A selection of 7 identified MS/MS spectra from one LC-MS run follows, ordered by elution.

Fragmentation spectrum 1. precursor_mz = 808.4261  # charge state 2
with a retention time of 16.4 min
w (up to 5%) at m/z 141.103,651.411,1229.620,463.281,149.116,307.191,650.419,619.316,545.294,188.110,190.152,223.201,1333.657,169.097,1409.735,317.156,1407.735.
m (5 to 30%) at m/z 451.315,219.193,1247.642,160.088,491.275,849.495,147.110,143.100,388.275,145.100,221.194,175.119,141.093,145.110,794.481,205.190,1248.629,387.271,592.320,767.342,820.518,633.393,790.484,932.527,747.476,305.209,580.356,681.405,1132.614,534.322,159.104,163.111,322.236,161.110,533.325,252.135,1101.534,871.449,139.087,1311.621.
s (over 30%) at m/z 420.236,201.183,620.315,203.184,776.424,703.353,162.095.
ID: [iTRAQ8plex]-DAEM[Oxidation]PATEK[iTRAQ8plex] (99%)
Calculated mass: 1614.8384 Da; Precursor error: -0.5 ppm; Explained intensity: 39%
Assigned peaks: {"b1": 420.236, "b3": 620.315, "p-CH4SO++": 776.424, "b4-CH4SO": 703.353, "y1": 451.315, "b2": 491.275, "y5": 849.495, "a3": 592.320, "b4": 767.342, "y6-CH4SO": 932.527, "cleaved tag": 305.209, "y2": 580.356, "y3": 681.405, "y8-CH4SO": 1132.614, "b8-CH4SO": 1101.534, "a2": 463.281}

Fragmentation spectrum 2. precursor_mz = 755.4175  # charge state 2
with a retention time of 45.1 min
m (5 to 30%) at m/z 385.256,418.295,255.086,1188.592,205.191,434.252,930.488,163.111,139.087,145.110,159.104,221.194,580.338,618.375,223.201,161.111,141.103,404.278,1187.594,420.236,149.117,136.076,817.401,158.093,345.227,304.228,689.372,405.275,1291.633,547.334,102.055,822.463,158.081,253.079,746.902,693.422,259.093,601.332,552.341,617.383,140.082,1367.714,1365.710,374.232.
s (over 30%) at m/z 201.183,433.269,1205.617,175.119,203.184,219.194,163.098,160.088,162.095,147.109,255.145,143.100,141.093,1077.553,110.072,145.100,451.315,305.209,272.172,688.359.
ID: [iTRAQ8plex]-QFLESSELPR (90%)
Calculated mass: 1508.8142 Da; Precursor error: +4.2 ppm; Explained intensity: 26%
Assigned peaks: {"b1": 433.269, "y1": 175.119, "y2-NH3": 255.145, "y9": 1077.553, "y2": 272.172, "y6": 688.359, "y3": 385.256, "y8": 930.488, "b2": 580.338, "y7": 817.401, "y1-NH3": 158.093, "a1": 405.275, "imm. E": 102.055, "b4": 822.463, "p-NH3++": 746.902, "b3": 693.422, "y5": 601.332, "a2": 552.341}

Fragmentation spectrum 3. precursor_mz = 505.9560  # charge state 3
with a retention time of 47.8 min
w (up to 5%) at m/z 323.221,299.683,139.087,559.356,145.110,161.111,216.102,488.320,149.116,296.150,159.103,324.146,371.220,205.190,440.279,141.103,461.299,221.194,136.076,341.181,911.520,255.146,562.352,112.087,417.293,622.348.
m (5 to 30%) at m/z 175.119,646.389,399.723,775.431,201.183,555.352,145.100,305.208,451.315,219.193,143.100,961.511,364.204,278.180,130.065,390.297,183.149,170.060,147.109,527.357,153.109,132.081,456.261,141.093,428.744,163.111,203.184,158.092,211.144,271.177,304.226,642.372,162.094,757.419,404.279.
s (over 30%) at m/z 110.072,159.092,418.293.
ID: [iTRAQ8plex]-IHWESASLLR (99%)
Calculated mass: 1514.8512 Da; Precursor error: -3.3 ppm; Explained intensity: 55%
Assigned peaks: {"imm. H": 110.072, "imm. W": 159.092, "b1": 418.293, "y1": 175.119, "y6": 646.389, "y7": 775.431, "b2": 555.352, "y8": 961.511, "b2++": 278.180, "a1": 390.297, "a2": 527.357, "y1-NH3": 158.092, "y2-NH3": 271.177, "y7-H2O": 757.419, "y5": 559.356, "y4": 488.320, "internal HW-CO": 296.150, "internal HW": 324.146, "b3++": 371.220, "imm. R-NH3": 112.087}

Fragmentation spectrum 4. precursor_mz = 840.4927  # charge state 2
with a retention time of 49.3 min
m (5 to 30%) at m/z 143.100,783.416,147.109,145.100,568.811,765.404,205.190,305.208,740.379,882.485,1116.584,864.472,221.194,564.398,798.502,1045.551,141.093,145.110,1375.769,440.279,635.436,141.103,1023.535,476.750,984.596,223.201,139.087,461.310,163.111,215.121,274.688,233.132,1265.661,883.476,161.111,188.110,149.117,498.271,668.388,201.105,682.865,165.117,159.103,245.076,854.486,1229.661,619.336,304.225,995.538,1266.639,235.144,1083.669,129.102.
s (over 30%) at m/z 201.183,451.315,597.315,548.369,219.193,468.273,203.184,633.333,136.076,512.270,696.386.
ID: [iTRAQ8plex]-YEVSVYALK[iTRAQ8plex] (99%)
Calculated mass: 1678.9755 Da; Precursor error: -2.8 ppm; Explained intensity: 39%
Assigned peaks: {"y1": 451.315, "b2": 597.315, "b1": 468.273, "imm. Y": 136.076, "b3": 696.386, "b4": 783.416, "b4-H2O": 765.404, "cleaved tag": 305.208, "b5": 882.485, "b7": 1116.584, "b5-H2O": 864.472, "y2": 564.398, "y4": 798.502, "b6": 1045.551, "a1": 440.279, "y3": 635.436, "y6": 984.596, "a3": 668.388, "a5": 854.486, "b8": 1229.661, "y7": 1083.669}

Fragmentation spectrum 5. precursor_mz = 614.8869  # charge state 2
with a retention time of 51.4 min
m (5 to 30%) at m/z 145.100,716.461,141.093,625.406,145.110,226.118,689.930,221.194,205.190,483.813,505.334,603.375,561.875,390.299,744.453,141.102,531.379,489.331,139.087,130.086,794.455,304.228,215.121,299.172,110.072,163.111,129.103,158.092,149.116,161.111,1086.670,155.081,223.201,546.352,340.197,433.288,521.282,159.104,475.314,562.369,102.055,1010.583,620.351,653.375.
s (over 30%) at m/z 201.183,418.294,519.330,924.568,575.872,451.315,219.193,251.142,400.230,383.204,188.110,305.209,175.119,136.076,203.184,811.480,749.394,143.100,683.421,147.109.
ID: [iTRAQ8plex]-LQGLIPGAR (99%)
Calculated mass: 1227.7606 Da; Precursor error: -1.1 ppm; Explained intensity: 25%
Assigned peaks: {"b1": 418.294, "y4": 400.230, "y4-NH3": 383.204, "y1": 175.119, "y8": 811.480, "y7": 683.421, "b4": 716.461, "internal PGA": 226.118, "b3": 603.375, "a1": 390.299, "y8-NH3": 794.455, "internal QGL": 299.172, "y1-NH3": 158.092, "b2": 546.352}

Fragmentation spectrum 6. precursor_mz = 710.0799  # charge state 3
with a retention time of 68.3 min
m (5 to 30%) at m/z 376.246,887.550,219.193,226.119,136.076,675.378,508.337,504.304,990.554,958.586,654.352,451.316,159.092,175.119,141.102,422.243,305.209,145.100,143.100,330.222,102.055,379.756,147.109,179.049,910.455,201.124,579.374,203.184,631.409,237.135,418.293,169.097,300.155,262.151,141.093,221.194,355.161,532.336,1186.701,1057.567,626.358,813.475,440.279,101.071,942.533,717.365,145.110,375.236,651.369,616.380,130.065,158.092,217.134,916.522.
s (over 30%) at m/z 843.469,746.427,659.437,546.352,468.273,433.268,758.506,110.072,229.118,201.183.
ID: [iTRAQ8plex]-QLLVEAIDVPAGTATLGR (99%)
Calculated mass: 2127.2206 Da; Precursor error: -1.3 ppm; Explained intensity: 42%
Assigned peaks: {"y9": 843.469, "y8": 746.427, "b3": 659.437, "b2": 546.352, "b1": 433.268, "b4": 758.506, "b5": 887.550, "internal PAG": 226.119, "y7": 675.378, "b6": 958.586, "y1": 175.119, "y9++": 422.243, "imm. E": 102.055, "internal VEA": 300.155, "b8": 1186.701, "y11": 1057.567, "imm. Q": 101.071, "y10": 942.533, "y1-NH3": 158.092}

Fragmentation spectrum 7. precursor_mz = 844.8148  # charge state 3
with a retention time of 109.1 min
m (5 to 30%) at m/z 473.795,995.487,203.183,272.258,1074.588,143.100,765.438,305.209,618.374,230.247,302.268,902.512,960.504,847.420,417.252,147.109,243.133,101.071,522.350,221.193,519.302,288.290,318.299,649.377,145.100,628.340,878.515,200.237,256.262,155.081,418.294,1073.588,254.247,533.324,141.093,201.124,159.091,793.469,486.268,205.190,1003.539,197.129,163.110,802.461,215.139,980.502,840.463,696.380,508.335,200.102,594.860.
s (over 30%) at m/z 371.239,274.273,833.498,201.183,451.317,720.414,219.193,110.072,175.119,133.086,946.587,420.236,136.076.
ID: [iTRAQ8plex]-ATTAALLLEAQAATGFLVDPVR (90%)
Calculated mass: 2531.4266 Da; Precursor error: -1.6 ppm; Explained intensity: 29%
Assigned peaks: {"y3": 371.239, "b6": 833.498, "b5": 720.414, "y1": 175.119, "b7": 946.587, "y10": 1074.588, "cleaved tag": 305.209, "y8": 902.512, "imm. Q": 101.071, "b4": 649.377, "y12-H2O++": 628.340, "y4": 486.268, "y9": 1003.539}

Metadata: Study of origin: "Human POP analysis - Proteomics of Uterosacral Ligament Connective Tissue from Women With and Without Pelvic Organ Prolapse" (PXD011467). organism=Homo sapiens. Conditions of this sample: material: uterosacral ligament connective tissue. Protease: trypsin. Spectra from Q Exactive.